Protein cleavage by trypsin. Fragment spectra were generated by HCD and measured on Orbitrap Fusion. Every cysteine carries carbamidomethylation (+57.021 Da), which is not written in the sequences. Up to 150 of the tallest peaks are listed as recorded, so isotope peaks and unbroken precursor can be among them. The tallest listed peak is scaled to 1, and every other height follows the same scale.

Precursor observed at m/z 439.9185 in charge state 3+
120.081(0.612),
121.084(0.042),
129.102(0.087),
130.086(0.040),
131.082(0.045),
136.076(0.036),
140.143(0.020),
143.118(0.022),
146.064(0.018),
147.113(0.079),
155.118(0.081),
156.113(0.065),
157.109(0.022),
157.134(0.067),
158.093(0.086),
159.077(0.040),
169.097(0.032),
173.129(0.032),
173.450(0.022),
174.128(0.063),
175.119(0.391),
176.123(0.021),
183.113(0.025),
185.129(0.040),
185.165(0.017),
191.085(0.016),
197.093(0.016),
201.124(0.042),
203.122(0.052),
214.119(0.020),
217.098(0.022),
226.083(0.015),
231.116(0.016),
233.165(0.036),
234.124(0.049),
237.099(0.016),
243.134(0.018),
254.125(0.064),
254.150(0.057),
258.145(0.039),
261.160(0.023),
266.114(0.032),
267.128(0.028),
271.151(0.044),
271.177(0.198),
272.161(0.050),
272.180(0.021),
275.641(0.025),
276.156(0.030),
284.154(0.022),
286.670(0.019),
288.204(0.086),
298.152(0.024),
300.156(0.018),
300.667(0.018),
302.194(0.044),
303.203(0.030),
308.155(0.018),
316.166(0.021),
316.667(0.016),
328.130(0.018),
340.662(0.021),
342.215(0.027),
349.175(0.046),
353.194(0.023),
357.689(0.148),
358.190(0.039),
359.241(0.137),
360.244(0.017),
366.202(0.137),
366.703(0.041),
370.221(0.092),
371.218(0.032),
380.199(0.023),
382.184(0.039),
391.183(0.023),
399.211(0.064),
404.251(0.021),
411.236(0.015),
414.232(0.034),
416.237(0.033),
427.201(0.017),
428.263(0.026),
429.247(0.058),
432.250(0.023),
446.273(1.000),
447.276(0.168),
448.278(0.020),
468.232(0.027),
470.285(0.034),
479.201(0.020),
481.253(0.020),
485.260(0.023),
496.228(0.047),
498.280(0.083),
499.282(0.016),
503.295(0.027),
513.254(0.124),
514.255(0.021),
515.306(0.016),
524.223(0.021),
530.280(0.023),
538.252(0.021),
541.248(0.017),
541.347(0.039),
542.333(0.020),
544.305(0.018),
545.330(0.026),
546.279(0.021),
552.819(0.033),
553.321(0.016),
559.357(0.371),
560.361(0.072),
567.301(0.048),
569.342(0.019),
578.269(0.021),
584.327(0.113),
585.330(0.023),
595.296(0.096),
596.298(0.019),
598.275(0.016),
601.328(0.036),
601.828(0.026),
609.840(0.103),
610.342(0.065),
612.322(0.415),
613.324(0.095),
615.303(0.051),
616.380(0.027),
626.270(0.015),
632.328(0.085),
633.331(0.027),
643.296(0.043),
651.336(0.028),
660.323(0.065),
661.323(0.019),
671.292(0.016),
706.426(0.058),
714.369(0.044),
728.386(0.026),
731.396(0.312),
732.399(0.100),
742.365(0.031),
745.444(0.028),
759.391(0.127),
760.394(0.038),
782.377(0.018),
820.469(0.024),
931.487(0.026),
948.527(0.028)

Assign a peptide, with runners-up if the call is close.
VNRQNFLSAIR, probability 99%

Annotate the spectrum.
175.119,y1 +R
288.204,y2 +I
359.241,y3 +A
446.273,y4 +S
559.357,y5 +L
706.426,y6 +F
820.469,y7 +N
948.527,y8 +Q
552.819,y9^2 +R
609.840,y10^2 +N
214.119,b2 +VN
370.221,b3 +R
498.280,b4 +Q
612.322,b5 +N
759.391,b6 +F
380.199,b6^2
157.109,y1-H2O
158.093,y1-NH3
271.177,y2-NH3
342.215,y3-NH3
428.263,y4-H2O
429.247,y4-NH3
541.347,y5-H2O
542.333,y5-NH3
544.305,y9-NH3^2
601.328,y10-NH3^2
197.093,b2-NH3
353.194,b3-NH3
481.253,b4-NH3
595.296,b5-NH3
298.152,b5-NH3^2
742.365,b6-NH3
470.285,a4
584.327,a5
731.396,a6
131.082,internal SA-CO
157.134,internal AI-CO
159.077,internal SA
173.129,internal LS-CO
183.113,internal LS-H2O
185.129,internal AI
201.124,internal LS
233.165,internal FL-CO
254.150,internal LSA-H2O
261.160,internal FL
271.151,internal NR
272.161,internal LSA
399.211,internal NRQ
513.254,internal NRQN
546.279,internal RQNF
120.081,Imm-F
121.084,Imm-F 13C
176.123,y1 13C
272.180,y2-NH3 13C
360.244,y3 13C
447.276,y4 13C
448.278,y4 13C2
499.282,b4 13C
514.255,internal NRQN 13C
553.321,y9^2 13C
560.361,y5 13C
585.330,a5 13C
596.298,b5-NH3 13C
601.828,y10-NH3^2 13C
610.342,y10^2 13C
613.324,b5 13C
732.399,a6 13C
760.394,b6 13C

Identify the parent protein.
DNA polymerase III, beta subunit (dnaN, D5RFT5), residues 5 to 15.

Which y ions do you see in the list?
y1, y2, y3, y4, y5, y6, y7, y8, y9 and y10.

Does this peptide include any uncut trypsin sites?
Yes, 1; the enzyme did not cut after R3.